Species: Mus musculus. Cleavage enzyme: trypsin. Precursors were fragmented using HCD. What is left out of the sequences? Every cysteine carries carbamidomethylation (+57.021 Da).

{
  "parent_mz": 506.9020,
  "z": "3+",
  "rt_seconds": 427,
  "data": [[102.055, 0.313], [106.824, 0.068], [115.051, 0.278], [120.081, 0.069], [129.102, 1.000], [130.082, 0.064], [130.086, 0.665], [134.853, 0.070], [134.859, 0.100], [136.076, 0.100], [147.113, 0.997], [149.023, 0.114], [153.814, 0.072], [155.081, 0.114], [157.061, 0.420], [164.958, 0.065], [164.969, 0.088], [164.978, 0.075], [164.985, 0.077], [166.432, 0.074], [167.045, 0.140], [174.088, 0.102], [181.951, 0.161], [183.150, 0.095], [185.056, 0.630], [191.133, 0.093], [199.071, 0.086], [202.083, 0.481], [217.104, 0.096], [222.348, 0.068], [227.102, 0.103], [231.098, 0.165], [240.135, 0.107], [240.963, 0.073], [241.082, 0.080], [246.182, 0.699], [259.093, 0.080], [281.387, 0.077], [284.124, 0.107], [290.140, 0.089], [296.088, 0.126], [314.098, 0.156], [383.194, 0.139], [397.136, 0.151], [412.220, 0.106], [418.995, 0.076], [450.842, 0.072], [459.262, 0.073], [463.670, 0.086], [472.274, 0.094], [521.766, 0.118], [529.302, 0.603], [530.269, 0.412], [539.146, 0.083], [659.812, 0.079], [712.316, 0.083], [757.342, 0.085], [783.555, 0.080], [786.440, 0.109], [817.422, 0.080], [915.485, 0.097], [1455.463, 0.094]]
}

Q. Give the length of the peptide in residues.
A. Peptide length = 14 residues.

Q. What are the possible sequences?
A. SNEEGSEEKGPEVK (prob. 99%)

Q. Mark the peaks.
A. immonium E at 102.055, y1-H2O at 129.102, y1-NH3 at 130.086, y1 at 147.113, internal GP at 155.081, a2 at 174.088, b2-NH3 at 185.056, b2 at 202.083, internal PE at 227.102, internal EE-CO at 231.098, internal EE-H2O at 241.082, y2 at 246.182, internal EE at 259.093, internal GPE at 284.124, b3-NH3 at 314.098, internal GPEV at 383.194, internal EKGP at 412.220, y4 at 472.274, y10-NH3 2+ at 521.766, y5 at 529.302, y10 2+ at 530.269, y7 at 786.440, y8 at 915.485

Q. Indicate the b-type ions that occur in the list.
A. b2.

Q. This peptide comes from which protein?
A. 14-3-3 protein sigma (Sfn, O70456), residues 69 to 82.

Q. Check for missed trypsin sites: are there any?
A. 1; cleavage was missed after K9.

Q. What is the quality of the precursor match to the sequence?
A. The computed m/z is 506.9021; the error is therefore -0.2 ppm.